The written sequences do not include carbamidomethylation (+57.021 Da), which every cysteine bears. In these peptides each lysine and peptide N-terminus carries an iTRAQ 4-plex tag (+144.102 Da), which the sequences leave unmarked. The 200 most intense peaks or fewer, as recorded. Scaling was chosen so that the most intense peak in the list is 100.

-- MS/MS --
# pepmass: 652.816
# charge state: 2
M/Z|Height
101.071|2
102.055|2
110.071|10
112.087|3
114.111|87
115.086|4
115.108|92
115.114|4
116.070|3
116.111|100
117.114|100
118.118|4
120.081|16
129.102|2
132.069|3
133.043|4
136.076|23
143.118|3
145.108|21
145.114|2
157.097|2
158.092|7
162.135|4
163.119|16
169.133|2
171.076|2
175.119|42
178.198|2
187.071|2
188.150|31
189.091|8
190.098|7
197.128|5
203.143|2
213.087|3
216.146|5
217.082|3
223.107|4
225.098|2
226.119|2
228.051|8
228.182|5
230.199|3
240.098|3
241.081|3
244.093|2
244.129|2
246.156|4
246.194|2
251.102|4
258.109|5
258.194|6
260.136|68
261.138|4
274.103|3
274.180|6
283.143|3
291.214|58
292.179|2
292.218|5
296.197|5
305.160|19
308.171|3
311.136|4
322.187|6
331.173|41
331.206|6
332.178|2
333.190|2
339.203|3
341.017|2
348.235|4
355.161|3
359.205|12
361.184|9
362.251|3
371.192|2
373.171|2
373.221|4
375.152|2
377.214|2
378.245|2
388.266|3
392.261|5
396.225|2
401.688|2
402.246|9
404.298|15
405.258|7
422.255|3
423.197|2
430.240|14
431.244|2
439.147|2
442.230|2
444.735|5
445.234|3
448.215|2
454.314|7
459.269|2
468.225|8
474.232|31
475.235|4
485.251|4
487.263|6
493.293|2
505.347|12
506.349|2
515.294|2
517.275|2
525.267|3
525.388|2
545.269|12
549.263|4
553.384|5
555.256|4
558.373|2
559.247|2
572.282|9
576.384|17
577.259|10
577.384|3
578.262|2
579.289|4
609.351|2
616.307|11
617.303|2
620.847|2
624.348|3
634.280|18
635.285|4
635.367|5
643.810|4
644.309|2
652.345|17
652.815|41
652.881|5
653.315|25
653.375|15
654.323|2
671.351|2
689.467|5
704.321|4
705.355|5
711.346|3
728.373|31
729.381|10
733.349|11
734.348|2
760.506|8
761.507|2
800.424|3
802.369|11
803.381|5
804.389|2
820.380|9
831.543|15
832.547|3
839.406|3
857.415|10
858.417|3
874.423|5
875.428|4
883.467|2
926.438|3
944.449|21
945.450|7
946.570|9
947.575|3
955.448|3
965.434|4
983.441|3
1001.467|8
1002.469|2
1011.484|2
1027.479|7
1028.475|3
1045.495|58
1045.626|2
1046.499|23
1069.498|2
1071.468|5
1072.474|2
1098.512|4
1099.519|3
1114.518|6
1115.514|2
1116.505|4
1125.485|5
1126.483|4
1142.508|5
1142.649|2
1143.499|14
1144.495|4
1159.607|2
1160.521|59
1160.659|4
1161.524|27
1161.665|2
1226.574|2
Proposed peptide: N[+0.9840]TSEGVSYFR
Confidence in the match: secure, 99%
Mods: deamidation on N1
Chemical formula: C54[13C]3H85N14[15N]O20
Calculated monoisotopic mass: 1303.6166 Da
Matched intensity: 54%
Organism: Mus musculus
Neutral mass: 1303.617 Da
Peak labels:
reporter ion: 116.111
reporter ion: 117.114
reporter ion: 115.108
reporter ion: 114.111
b1: 260.136
y9: 1045.495
y1: 175.119
p++: 652.815
y6: 728.373
p++ 13C: 653.315
Y immonium: 136.076
y9 13C: 1046.499
tag ion: 145.108
y8: 944.449
y2-NH3: 305.160
b5: 634.280
F immonium: 120.081
b6: 733.349
b7-H2O: 802.369
y6 13C: 729.381
b4: 577.259
y7: 857.415
y4: 572.282
b7: 820.380
b2: 361.184
y3-NH3: 468.225
y1-NH3: 158.092
y8 13C: 945.450
y9-H2O: 1027.479
y2: 322.187
a6: 705.355
b5 13C: 635.285
p-H2O++: 643.810
y4-NH3: 555.256
y3: 485.251
reporter ion: 115.114
b1 13C: 261.138
b8-H2O: 965.434
reporter ion 13C: 118.118
a4: 549.263
y6-NH3: 711.346
y7-H2O: 839.406
y7 13C: 858.417
R-NH3 immonium: 112.087
y8-H2O: 926.438
y9-H2O 13C: 1028.475
b8: 983.441
a8: 955.448
int. SEG: 274.103
b6 13C: 734.348
E immonium: 102.055
b4-H2O: 559.247
int. SEGV: 373.171
int. GVS: 244.129
a2: 333.190
int. TSEG: 375.152
y5: 671.351
p-H2O++ 13C: 644.309
b3: 448.215
int. GVS-H2O: 226.119
b4 13C: 578.262

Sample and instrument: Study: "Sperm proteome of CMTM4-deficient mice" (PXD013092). The origin of the sample is Mus musculus. Experimental condition: material: sperm; itraq mix: Cmtm4 knockout and wild type. The digestion used trypsin. For these measurements the instrument was Q Exactive.